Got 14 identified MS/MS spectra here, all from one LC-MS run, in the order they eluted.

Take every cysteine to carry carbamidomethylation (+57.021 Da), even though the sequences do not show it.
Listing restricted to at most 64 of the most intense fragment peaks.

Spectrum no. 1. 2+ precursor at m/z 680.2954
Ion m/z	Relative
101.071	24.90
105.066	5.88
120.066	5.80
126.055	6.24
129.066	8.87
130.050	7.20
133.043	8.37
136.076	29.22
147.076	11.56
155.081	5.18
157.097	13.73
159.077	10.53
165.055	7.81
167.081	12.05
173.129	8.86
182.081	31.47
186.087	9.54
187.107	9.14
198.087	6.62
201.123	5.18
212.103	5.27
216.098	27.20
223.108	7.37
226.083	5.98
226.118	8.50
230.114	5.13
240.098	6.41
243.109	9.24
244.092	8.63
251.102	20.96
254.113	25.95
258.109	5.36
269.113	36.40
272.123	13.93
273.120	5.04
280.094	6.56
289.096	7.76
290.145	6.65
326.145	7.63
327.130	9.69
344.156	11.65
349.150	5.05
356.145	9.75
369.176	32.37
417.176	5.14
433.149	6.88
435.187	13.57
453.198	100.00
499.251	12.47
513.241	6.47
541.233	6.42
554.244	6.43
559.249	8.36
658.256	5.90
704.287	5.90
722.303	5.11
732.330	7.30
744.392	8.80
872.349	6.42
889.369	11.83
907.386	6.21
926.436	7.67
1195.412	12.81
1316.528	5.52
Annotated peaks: 101.071: imm. Q | 136.076: imm. Y | 182.081: y1 | 186.087: int(GQ) | 198.087: b2-H2O | 216.098: b2 | 226.118: int(QP) | 243.109: int(QN) | 251.102: y2-H2O | 254.113: int(PSS-H2O) | 269.113: y2 | 272.123: int(PSS) | 326.145: b3-H2O | 327.130: b3-NH3 | 344.156: b3 | 349.150: int(YGQ) | 356.145: y3 | 435.187: y4-H2O | 453.198: y4 | 541.233: b5-H2O | 559.249: b5 | 722.303: b6 | 907.386: b8
Call: SQQNTYGQPSSY (high)
Theoretical neutral mass: 1358.5739 Da
Bond coverage: 8 of 11
Protein match: RNA-binding protein EWS (Ewsr1, Q61545)
Residues: 209-220
Species: Mus musculus

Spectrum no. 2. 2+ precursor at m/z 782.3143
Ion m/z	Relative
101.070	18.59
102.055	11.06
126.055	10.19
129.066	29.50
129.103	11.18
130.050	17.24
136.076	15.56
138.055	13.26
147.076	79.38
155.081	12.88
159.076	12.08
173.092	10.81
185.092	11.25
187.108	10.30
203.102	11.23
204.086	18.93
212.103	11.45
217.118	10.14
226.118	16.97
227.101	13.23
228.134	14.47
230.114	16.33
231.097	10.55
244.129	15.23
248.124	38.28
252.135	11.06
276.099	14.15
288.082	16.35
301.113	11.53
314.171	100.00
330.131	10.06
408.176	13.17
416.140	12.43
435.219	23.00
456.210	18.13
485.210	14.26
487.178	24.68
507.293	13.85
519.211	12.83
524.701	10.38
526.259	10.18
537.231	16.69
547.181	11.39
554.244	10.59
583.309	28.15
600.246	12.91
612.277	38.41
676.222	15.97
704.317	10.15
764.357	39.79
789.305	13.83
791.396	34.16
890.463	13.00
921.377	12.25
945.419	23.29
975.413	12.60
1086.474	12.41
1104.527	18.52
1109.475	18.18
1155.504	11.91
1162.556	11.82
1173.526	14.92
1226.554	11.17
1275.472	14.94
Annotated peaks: 101.070: imm. Q | 102.055: imm. E | 129.066: y2-H2O | 147.076: y2 | 288.082: b3 | 416.140: b4 | 547.181: b5 | 676.222: b6 | 789.305: b7 | 1275.472: b12
Call: DGDQMELGEENGAAGA (fairly high)
Theoretical neutral mass: 1562.6155 Da
Bond coverage: 7 of 15
Protein match: Heterogeneous nuclear ribonucleoprotein U (Hnrnpu, Q8VEK3)
Residues: 94-109
Species: Mus musculus

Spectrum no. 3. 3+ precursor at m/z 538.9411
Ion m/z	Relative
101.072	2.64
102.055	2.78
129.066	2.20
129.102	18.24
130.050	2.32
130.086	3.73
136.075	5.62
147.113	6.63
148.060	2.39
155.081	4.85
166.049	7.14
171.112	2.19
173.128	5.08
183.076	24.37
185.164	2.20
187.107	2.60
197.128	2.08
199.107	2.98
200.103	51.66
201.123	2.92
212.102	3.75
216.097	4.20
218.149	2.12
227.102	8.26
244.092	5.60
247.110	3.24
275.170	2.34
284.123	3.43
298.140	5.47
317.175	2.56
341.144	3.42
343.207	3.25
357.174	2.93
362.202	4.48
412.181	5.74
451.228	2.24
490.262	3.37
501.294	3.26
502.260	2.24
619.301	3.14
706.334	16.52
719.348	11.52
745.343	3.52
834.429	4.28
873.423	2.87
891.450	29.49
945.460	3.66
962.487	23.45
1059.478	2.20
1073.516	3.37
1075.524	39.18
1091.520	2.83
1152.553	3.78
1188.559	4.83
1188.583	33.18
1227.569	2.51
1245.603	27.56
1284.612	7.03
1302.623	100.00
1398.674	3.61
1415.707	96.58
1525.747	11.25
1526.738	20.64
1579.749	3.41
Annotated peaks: 101.072: imm. Q | 102.055: imm. E | 129.066: int(AG) | 129.102: y1-H2O | 130.086: y1-NH3 | 147.113: y1 | 155.081: int(GP) | 171.112: int(IG) | 183.076: b2-NH3 | 199.107: int(PE-CO) | 200.103: b2 | 201.123: y2-NH3 | 212.102: int(GGP) | 216.097: int(QS) | 218.149: y2 | 227.102: int(PE) | 275.170: y3 | 284.123: int(GPE) | 298.140: int(PEA) | 341.144: int(GGPE) | 362.202: y4 | 490.262: y5 | 619.301: y6 | 706.334: y7 | 834.429: y8 | 891.450: y9 | 945.460: y10-NH3 | 962.487: y10 | 1073.516: y11-H2O | 1091.520: y11 | 1188.583: y12 | 1245.603: y13 | 1284.612: y14-H2O | 1302.623: y14 | 1398.674: y15-NH3 | 1415.707: y15 | 1525.747: y16-H2O | 1526.738: y16-NH3
Call: AQIGGPEAGKSEQSGAK (high)
Theoretical neutral mass: 1613.8009 Da
Bond coverage: 15 of 16
Protein match: Heat shock protein beta-1 (Hspb1, P14602)
Residues: 193-209
Species: Mus musculus

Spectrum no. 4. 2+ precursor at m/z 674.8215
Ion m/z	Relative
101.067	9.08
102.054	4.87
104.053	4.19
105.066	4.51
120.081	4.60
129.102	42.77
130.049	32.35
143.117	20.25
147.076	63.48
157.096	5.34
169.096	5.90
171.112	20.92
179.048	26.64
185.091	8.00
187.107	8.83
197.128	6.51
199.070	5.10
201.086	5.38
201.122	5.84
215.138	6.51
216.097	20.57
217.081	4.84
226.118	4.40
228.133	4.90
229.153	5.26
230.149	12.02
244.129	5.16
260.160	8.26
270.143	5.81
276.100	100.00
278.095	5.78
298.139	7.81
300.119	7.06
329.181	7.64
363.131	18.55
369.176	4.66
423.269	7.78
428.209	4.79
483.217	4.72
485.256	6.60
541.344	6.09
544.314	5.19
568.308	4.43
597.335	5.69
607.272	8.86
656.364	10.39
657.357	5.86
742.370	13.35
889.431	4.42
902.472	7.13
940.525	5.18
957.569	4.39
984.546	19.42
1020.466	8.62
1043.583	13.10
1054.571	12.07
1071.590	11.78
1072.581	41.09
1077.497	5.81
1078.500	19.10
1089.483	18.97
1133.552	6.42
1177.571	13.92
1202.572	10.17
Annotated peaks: 102.054: imm. E | 120.081: imm. F | 130.049: y1-NH3 | 147.076: y1 | 228.133: int(GGI) | 260.160: y2 | 298.139: int(EPA) | 369.176: int(PAEA) | 428.209: y5-NH3 | 483.217: int(PAEAGG) | 607.272: b5 | 742.370: y8 | 1089.483: b11 | 1202.572: b12
Call: FKDSEPAEAGGIQ (fairly high)
Theoretical neutral mass: 1347.6307 Da
Bond coverage: 3 of 12
Protein match: Sorting nexin-9 (Snx9, Q91VH2)
Residues: 178-190
Species: Mus musculus

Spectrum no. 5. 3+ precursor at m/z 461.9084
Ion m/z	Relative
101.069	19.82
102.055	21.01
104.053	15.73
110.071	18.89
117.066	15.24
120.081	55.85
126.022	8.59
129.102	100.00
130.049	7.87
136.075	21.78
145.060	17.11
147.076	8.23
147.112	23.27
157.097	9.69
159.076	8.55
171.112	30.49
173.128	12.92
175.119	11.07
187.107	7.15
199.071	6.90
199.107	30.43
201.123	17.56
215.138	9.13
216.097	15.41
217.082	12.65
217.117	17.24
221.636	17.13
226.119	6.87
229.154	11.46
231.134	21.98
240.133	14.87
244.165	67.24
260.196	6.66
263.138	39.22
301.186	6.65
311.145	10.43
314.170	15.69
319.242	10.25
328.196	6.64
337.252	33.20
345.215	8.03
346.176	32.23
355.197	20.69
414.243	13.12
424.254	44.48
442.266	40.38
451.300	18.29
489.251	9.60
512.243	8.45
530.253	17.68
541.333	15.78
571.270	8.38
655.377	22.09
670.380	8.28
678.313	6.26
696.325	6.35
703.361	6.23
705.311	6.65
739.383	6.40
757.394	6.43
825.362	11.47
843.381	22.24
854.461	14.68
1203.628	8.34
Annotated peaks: 102.055: imm. E | 117.066: a2 | 129.102: y1-H2O | 145.060: b2 | 147.112: y1 | 221.636: y4²⁺ | 244.165: y2 | 345.215: y3 | 355.197: int(KEP) | 424.254: y4-H2O | 442.266: y4 | 512.243: b5-H2O | 530.253: b5 | 541.333: y5 | 670.380: y6 | 696.325: b7-H2O | 843.381: b8 | 854.461: y8
Call: GSQKEPSEVPTPK (high)
Theoretical neutral mass: 1382.7042 Da
Bond coverage: 8 of 12
Protein match: High mobility group protein HMG-I/HMG-Y (Hmga1, P17095)
Residues: 43-55
Species: Mus musculus

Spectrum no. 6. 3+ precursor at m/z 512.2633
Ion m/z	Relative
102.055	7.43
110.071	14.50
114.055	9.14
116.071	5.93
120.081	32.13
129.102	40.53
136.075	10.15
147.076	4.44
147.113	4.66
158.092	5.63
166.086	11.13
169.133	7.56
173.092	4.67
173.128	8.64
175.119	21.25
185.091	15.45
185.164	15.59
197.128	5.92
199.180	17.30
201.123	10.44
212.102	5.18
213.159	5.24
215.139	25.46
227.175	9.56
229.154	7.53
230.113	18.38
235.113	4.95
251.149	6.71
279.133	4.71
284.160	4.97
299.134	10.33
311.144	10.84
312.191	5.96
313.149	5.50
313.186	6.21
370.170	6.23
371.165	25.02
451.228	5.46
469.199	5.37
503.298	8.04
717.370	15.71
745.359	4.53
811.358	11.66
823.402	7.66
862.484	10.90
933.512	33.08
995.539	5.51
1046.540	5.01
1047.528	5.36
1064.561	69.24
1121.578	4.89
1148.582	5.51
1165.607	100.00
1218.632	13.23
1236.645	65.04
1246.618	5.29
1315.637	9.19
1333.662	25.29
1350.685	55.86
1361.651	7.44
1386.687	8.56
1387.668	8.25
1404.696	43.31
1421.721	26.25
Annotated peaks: 114.055: b1 | 158.092: y1-NH3 | 173.092: int(AT) | 175.119: y1 | 185.091: b2 | 299.134: b3 | 370.170: b4 | 862.484: y8 | 933.512: y9 | 1046.540: y10-H2O | 1047.528: y10-NH3 | 1064.561: y10 | 1148.582: y11-NH3 | 1165.607: y11 | 1218.632: y12-H2O | 1236.645: y12 | 1333.662: y13-NH3 | 1350.685: y13 | 1404.696: y14-NH3 | 1421.721: y14
Call: (ac)-AANATMATSGSARKR (high)
Theoretical neutral mass: 1533.7682 Da
Bond coverage: 8 of 14
Protein match: Eukaryotic initiation factor 4A-III (Eif4a3, Q91VC3)
Residues: 2-16
Species: Mus musculus

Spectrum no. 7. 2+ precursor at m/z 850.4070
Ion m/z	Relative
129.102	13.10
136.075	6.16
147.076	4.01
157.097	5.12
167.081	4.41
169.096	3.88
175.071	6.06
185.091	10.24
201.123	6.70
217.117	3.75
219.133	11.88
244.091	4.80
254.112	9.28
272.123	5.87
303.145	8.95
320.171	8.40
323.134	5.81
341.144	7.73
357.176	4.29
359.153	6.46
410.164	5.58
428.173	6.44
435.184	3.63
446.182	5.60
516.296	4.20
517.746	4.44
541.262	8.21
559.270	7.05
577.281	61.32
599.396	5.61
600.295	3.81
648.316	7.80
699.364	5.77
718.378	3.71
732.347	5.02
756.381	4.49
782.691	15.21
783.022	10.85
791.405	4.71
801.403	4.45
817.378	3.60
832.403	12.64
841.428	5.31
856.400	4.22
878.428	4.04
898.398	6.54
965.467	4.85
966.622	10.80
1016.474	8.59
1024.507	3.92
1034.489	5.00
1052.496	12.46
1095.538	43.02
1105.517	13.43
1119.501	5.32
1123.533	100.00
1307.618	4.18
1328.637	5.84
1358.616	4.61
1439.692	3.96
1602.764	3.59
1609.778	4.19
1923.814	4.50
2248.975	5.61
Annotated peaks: 136.075: imm. Y | 147.076: int(SS-CO) | 157.097: int(PS-CO) | 167.081: int(PS-H2O) | 169.096: int(AP) | 175.071: int(SS) | 185.091: int(PS) | 201.123: y2-H2O | 219.133: y2 | 254.112: int(PSS-H2O) | 272.123: int(PSS) | 303.145: b2-NH3 | 320.171: b2 | 359.153: int(PSSS) | 516.296: b4 | 517.746: b10-H2O²⁺ | 559.270: y6-H2O | 577.281: y6 | 648.316: y7 | 791.405: b7 | 878.428: b8 | 965.467: b9 | 1024.507: a10 | 1034.489: b10-H2O | 1052.496: b10 | 1095.538: a11 | 1105.517: b11-H2O | 1123.533: b11 | 1307.618: b13
Call: YRPVSTSSSSAPSSSSL (high)
Theoretical neutral mass: 1698.8061 Da
Bond coverage: 9 of 16
Protein match: Protein phosphatase 1 regulatory subunit 12A (Ppp1r12a, Q9DBR7)
Residues: 767-783
Species: Mus musculus

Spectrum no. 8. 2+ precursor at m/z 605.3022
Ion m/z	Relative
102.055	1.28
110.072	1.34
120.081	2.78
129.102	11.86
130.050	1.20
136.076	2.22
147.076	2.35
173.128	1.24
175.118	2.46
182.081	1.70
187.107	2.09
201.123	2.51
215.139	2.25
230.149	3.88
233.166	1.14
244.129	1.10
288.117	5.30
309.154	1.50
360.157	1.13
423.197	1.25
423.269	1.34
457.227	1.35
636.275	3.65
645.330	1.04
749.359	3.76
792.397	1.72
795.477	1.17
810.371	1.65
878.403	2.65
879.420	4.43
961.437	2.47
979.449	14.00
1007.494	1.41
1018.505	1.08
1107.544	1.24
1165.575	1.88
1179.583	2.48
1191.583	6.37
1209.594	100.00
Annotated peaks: 120.081: imm. F | 147.076: a2 | 175.118: y1 | 645.330: y7 | 792.397: y8 | 810.371: b8 | 879.420: y9 | 1018.505: y10-NH3 | 1209.594: prec
Call: SSRSFTSGPGAR (fairly high)
Theoretical neutral mass: 1208.5898 Da
Bond coverage: 5 of 11
Protein match: Keratin, type II cytoskeletal 8 (Krt8, P11679)
Residues: 21-32
Species: Mus musculus

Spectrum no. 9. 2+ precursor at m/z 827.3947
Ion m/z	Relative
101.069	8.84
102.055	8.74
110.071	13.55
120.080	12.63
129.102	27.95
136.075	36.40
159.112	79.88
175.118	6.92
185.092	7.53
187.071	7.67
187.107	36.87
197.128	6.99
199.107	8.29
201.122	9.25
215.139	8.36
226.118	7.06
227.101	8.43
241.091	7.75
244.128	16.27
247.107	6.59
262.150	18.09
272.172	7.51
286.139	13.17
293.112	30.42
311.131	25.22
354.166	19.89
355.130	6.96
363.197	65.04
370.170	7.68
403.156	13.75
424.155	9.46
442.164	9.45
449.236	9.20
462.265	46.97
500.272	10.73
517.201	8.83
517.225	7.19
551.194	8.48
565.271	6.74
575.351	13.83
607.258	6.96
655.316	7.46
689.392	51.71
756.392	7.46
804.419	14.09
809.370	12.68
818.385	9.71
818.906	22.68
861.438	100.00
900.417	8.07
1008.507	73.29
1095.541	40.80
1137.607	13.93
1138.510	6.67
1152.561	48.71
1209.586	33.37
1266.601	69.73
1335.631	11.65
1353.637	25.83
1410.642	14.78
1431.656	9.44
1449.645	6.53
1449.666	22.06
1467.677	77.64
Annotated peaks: 120.080: imm. F | 159.112: a2 | 187.107: b2 | 201.122: int(VT) | 226.118: b3-H2O | 244.128: b3 | 262.150: y2 | 363.197: y3 | 370.170: b5-H2O | 462.265: y4 | 575.351: y5 | 689.392: y6 | 804.419: y7 | 818.385: prec-H2O²⁺ | 861.438: y8 | 1008.507: y9 | 1095.541: y10 | 1152.561: y11 | 1209.586: y12 | 1266.601: y13 | 1335.631: y14-H2O | 1353.637: y14 | 1449.666: y16-H2O | 1467.677: y16
Call: SVGGSGGGSFGDNLVTRS (high)
Theoretical neutral mass: 1652.7754 Da
Bond coverage: 15 of 17

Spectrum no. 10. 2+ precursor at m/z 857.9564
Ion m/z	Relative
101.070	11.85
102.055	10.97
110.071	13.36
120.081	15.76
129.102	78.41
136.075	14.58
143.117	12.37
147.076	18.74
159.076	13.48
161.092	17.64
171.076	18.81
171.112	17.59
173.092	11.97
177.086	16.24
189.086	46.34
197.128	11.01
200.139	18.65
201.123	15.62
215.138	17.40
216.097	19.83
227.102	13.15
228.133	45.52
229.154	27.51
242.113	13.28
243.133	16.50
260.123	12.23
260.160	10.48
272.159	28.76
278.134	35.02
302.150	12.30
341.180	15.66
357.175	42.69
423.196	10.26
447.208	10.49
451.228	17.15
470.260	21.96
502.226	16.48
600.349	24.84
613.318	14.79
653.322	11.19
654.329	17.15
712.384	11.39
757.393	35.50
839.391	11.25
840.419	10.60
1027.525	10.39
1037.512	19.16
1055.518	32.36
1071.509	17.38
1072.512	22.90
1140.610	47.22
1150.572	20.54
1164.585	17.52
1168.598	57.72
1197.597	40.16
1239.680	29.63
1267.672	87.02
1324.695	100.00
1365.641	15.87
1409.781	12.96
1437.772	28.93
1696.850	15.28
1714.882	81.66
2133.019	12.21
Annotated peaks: 101.070: imm. Q | 159.076: b2 | 177.086: y2 | 260.123: y3-H2O | 272.159: int(GIT) | 278.134: y3 | 757.393: b7 | 1027.525: a10 | 1037.512: b10-H2O | 1055.518: b10 | 1140.610: a11 | 1168.598: b11 | 1239.680: a12 | 1267.672: b12 | 1324.695: b13 | 1409.781: a14 | 1437.772: b14
Call: ASSQLNRPNSLVGITSA (high)
Theoretical neutral mass: 1713.9010 Da
Bond coverage: 8 of 16
Protein match: Protein phosphatase 1 regulatory subunit 12A (Ppp1r12a, Q9DBR7)
Residues: 792-808
Species: Mus musculus

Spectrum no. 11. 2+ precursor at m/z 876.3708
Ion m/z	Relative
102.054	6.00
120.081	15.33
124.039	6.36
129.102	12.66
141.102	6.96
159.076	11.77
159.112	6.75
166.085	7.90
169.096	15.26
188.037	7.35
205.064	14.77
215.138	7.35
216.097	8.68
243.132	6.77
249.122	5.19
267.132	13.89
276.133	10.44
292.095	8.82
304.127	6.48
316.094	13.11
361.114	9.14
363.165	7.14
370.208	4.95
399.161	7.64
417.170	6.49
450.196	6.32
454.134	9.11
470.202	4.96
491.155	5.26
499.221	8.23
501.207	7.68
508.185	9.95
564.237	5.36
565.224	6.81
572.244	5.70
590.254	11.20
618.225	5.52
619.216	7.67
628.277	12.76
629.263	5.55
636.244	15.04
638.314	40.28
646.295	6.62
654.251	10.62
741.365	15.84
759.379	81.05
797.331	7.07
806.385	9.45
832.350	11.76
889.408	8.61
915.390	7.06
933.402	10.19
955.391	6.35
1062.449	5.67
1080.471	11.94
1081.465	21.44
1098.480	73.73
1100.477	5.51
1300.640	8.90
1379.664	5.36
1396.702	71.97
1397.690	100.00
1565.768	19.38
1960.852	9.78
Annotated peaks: 120.081: imm. F | 166.085: y1 | 205.064: b2 | 216.097: int(GSA) | 249.122: y2-H2O | 267.132: y2 | 292.095: b3 | 361.114: b4-H2O | 363.165: y3-H2O | 450.196: y4-H2O | 508.185: b5-H2O | 564.237: y6-H2O | 565.224: y6-NH3 | 590.254: b6-CH4SO | 636.244: b6-H2O | 654.251: b6 | 797.331: y9 | 955.391: b9 | 1080.471: y12-H2O | 1098.480: y12
Call: GM(ox)SSFQPGFGSAGGSNTF (fairly high)
Theoretical neutral mass: 1750.7257 Da
Bond coverage: 6 of 17
Protein match: Keratin, type II cytoskeletal 8 (Krt8, P11679)
Residues: 444-461
Species: Mus musculus

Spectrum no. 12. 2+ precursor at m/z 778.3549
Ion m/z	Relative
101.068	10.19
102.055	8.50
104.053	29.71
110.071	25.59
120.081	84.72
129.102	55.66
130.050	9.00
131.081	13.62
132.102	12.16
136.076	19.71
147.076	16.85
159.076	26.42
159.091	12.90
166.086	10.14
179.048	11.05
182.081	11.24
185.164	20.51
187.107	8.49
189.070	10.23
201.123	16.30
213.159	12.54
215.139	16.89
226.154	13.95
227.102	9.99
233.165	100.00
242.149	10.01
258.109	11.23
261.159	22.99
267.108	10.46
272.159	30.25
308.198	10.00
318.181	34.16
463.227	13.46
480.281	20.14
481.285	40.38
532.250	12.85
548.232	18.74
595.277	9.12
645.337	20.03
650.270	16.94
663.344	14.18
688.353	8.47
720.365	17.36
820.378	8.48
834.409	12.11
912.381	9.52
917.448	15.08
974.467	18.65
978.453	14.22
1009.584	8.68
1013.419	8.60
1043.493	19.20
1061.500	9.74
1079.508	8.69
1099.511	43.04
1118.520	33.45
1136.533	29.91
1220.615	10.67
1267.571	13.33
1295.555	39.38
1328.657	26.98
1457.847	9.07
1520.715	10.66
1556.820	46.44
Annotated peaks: 102.055: imm. E | 104.053: imm. M | 110.071: imm. H | 120.081: imm. F | 136.076: imm. Y | 182.081: y1 | 233.165: a2 | 242.149: int(AGI) | 261.159: b2 | 318.181: b3 | 650.270: y5 | 820.378: y7 | 978.453: y9 | 1043.493: b10 | 1295.555: y12
Call: FIGMESAGIHETTY (high)
Theoretical neutral mass: 1554.7024 Da
Bond coverage: 7 of 13

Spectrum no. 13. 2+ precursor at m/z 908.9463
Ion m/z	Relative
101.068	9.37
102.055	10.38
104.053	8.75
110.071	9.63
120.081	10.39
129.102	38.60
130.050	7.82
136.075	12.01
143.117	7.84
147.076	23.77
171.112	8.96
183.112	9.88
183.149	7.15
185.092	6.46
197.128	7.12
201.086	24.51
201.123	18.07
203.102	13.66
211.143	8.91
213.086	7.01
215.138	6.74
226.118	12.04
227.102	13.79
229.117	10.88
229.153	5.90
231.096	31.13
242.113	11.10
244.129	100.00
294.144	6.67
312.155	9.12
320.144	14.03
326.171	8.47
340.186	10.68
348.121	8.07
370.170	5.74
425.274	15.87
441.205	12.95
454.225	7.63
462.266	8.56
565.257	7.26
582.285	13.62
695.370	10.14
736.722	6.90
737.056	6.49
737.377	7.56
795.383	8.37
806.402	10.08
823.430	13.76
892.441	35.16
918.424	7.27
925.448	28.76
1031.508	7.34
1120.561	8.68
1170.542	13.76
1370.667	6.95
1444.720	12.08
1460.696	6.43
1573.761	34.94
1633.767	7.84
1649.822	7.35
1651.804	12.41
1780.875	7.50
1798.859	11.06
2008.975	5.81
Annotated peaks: 102.055: imm. E | 130.050: y1-NH3 | 143.117: a2 | 147.076: y1 | 171.112: b2 | 226.118: y2-H2O | 227.102: y2-NH3 | 244.129: y2 | 326.171: int(PLD) | 454.225: b5 | 795.383: y7 | 892.441: y8 | 925.448: b8 | 1031.508: y9-NH3 | 1444.720: b13 | 1460.696: y12 | 1573.761: b14
Call: GLEGPWERPPPLDEPQ (high)
Theoretical neutral mass: 1815.8792 Da
Bond coverage: 8 of 15
Protein match: Protein phosphatase 1 regulatory subunit 1B (Ppp1r1b, Q60829)
Residues: 151-166
Species: Mus musculus

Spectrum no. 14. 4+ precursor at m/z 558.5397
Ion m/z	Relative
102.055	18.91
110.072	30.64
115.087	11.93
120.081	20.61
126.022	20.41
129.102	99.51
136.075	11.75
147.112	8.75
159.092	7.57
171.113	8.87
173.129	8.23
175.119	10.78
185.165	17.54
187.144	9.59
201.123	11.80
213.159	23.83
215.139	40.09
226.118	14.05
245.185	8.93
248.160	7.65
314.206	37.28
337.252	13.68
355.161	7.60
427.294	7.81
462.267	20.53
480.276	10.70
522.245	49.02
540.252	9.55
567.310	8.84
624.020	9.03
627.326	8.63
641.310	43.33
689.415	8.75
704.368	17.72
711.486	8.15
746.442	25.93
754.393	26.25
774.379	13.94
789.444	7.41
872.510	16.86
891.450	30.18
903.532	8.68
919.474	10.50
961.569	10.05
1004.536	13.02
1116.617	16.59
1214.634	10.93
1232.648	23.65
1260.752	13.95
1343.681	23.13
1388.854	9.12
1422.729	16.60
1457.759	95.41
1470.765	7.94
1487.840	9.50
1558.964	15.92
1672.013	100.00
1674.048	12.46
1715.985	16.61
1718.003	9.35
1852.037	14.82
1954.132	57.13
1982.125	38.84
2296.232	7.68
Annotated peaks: 102.055: imm. E | 110.072: imm. H | 175.119: y1 | 355.161: int(EPQ) | 567.310: int(PQEVL) | 627.326: b6-H2O | 641.310: y6 | 704.368: int(PQEVLH) | 754.393: y7 | 774.379: b7 | 891.450: y8 | 1004.536: y9 | 1214.634: y11-H2O | 1232.648: y11 | 1343.681: y12-NH3 | 1457.759: y13
Call: KMNLASEPQEVLHIGSAHNR (fairly high)
Theoretical neutral mass: 2230.1277 Da
Bond coverage: 7 of 19
Protein match: PDZ and LIM domain protein 1 (Pdlim1, O70400)
Residues: 103-122
Species: Mus musculus

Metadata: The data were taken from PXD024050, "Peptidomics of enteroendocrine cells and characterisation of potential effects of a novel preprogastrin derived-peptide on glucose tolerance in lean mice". The sample comes from Mus musculus. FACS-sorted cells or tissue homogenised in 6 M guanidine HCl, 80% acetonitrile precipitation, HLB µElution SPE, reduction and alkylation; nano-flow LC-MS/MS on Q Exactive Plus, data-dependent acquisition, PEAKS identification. No digest: the peptides were measured without adding a protease.